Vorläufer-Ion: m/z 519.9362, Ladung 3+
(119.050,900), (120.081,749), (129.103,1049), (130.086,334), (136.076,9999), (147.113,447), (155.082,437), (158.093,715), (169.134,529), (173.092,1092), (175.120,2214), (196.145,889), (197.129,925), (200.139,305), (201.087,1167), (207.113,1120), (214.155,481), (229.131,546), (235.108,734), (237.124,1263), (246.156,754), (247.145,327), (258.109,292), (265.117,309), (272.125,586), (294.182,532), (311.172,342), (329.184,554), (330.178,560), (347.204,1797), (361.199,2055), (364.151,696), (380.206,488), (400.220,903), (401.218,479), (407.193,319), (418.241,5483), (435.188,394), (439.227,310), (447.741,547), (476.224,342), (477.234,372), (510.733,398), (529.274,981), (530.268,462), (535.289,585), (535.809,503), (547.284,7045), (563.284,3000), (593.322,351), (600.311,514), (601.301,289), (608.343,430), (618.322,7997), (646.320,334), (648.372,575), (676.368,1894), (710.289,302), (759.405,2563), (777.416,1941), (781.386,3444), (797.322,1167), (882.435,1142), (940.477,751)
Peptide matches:
1. KAEAYLTYAEATAR: 0.99
Molecular formula: C69H108N18O23; Theoretical neutral mass: 1556.7835 Da; Share of listed intensity explained: 82%; Backbone bonds with an ion: 12 of 13; From protein: Outer membrane protein (PBR_0331, D8DXY2); Location: 422-435
Marked peaks: 136.076 is imm(Y), 618.322 is y6, 547.284 is y5, 418.241 is y4, 781.386 is y7, 563.284 is b5, 759.405 is b7-H2O, 175.120 is y1, 777.416 is b7, 676.368 is b6, 347.204 is y3, 237.124 is int TY-CO, 201.087 is int AE, 882.435 is y8, 207.113 is int AY-CO, 173.092 is int AT, 529.274 is y5-H2O, 400.220 is b4, 246.156 is y2, 940.477 is b8, 235.108 is int AY, 158.093 is y1-NH3, 364.151 is int EAY, 272.125 is int AEA, 535.289 is a5, 648.372 is a6, 330.178 is y3-NH3, 329.184 is b3, 229.131 is y2-NH3, 600.311 is y6-H2O, 380.206 is b7-H2O++, 401.218 is y4-NH3, 155.082 is int AT-H2O, 435.188 is int AEAY, 477.234 is int EAYL, 311.172 is b3-H2O, 265.117 is int TY, 200.139 is b2, 601.301 is y6-NH3

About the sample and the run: Origin (species): Segatella baroniae B14. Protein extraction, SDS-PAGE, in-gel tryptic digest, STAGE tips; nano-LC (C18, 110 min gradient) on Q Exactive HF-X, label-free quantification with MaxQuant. Recorded for this sample: strain: B14; material: cells; medium: M2-B. The peptides result from digestion with trypsin. The data were collected using HCD fragmentation.